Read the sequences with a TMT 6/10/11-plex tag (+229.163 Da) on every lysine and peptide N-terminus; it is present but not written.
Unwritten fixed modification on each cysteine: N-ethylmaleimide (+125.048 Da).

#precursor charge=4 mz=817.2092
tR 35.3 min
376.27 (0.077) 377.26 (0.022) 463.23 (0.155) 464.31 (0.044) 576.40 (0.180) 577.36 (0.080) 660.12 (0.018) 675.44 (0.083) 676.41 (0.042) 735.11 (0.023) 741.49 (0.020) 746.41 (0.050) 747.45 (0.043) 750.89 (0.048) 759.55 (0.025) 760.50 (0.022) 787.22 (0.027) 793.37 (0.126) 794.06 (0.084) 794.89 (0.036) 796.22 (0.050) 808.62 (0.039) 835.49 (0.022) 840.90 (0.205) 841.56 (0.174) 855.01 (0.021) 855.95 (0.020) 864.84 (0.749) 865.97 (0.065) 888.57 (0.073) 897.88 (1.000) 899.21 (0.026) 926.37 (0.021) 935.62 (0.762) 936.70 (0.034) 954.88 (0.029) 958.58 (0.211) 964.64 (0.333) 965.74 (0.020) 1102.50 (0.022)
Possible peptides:
  QGTHITVVAHSRPVGHCLEAAAVLSK picked at isotope +1: 55%
  anything else: 45%
Observed mass: 3264.808 Da (M+1 peak)
Interpreted peaks:
- 376.27: y_1
- 463.23: y_2
- 576.40: y_3
- 675.44: y_4
- 746.41: y_5
- 888.57: y_7
- 793.37: b_19^3
- 377.26: y_1 iso1
- 464.31: y_2 iso1
- 577.36: y_3 iso1
- 676.41: y_4 iso1

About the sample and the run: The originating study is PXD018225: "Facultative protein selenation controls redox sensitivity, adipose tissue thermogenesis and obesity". Organism(s): Mus musculus. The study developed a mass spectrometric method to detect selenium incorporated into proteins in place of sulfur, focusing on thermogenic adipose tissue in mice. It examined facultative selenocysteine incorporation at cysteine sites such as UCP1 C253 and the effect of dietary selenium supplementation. Enzyme: trypsin. Fragmentation by CID; spectra measured on LTQ Orbitrap Velos. Fragments were measured at unit resolution, so match them within 0.5 m/z.